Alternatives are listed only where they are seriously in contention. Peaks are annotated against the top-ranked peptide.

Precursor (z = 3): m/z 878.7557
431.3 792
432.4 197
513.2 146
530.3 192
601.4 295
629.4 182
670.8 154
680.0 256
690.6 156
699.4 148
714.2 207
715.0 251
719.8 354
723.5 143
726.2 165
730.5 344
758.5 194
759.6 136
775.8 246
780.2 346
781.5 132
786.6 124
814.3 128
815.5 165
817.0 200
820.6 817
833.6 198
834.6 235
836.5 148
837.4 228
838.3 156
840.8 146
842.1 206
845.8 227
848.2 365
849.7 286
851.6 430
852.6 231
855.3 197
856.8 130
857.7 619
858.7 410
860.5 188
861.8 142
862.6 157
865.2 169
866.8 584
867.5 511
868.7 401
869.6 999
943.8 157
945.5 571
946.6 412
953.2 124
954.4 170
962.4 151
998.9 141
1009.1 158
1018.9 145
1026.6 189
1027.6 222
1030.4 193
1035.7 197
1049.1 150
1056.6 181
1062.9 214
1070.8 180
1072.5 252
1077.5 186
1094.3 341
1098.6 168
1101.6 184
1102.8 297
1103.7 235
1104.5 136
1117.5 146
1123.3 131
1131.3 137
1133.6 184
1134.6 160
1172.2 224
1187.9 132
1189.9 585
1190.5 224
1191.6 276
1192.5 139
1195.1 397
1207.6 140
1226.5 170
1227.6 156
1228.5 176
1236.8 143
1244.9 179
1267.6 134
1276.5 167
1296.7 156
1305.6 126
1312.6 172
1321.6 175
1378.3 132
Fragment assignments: 431.3 y4; 1189.9 y23(2+); 945.5 y9; 946.6 y9 iso1; 730.5 y7; 1102.8 b21(2+); 601.4 y6; 715.0 b13(2+); 775.8 y15(2+); 432.4 y4 iso1; 530.3 y5; 1056.6 a10; 1321.6 y13; 1131.3 b22(2+); 953.2 b18(2+)
Top hit: QKPMNVGLSETQN(deam)GGM(ox)SQEAVGNIK [60%] / QKPM(ox)NVGLSETQNGGMSQ(deam)EAVGNIK [10%] / QKPMNVGLSETQNGGM(ox)SQ(deam)EAVGNIK [10%] / QKPMN(deam)VGLSETQNGGM(ox)SQEAVGNIK [5%]
From protein: ATP-dependent RNA helicase DDX18 (DDX18, Q9NVP1); Location: 58-82; Taxon: Homo sapiens; Measured neutral mass: 2633.245 Da

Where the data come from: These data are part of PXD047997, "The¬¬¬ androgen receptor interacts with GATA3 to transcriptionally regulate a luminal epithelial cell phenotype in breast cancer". The sample analysed here came from Homo sapiens. Sample conditions: material: breast cancer cell line chromatin; extract: chromatin immunoprecipitation (RIME). For digestion, trypsin was used. Spectra were acquired by CID fragmentation; the instrument was LTQ Orbitrap Velos. MS2 resolution: low (0.5 m/z tolerance).